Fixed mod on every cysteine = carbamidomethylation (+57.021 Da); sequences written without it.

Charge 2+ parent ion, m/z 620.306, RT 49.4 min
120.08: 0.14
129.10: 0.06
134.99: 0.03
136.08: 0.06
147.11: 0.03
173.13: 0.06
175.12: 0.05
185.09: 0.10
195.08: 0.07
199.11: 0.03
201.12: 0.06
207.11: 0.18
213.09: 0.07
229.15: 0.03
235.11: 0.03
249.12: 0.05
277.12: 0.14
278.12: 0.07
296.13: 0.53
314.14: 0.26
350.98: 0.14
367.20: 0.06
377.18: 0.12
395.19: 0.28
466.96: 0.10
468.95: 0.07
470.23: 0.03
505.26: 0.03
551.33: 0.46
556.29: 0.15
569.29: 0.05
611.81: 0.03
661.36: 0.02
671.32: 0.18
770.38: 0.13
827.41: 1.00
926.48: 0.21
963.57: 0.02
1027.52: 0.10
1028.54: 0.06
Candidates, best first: {"DPTVGVDFFSR": "confident, 99%"}
PTMs: none
Calculated mass: 1238.5932 Da
Intensity explained: 73%
Cleavages seen: 7 of 10
Precursor neutral mass: 1238.597 Da
Order not shown by the fragments: D1-P2, F8-S10
Peaks accounted for:
120.08: immonium F
173.13: internal TV-28
175.12: y1
185.09: a2
195.08: b2-18
199.11: internal PT
201.12: internal TV
207.11: internal FS-28
213.09: b2
235.11: internal FS
296.13: b3-18
314.14: b3
377.18: y6-17^2+
395.19: b4-18
470.23: b5
505.26: y9-18^2+
556.29: y4
569.29: b6
671.32: y5
770.38: y6
827.41: y7
926.48: y8
1027.52: y9

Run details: Sample organism: Homo sapiens. Fragmentation was done with HCD.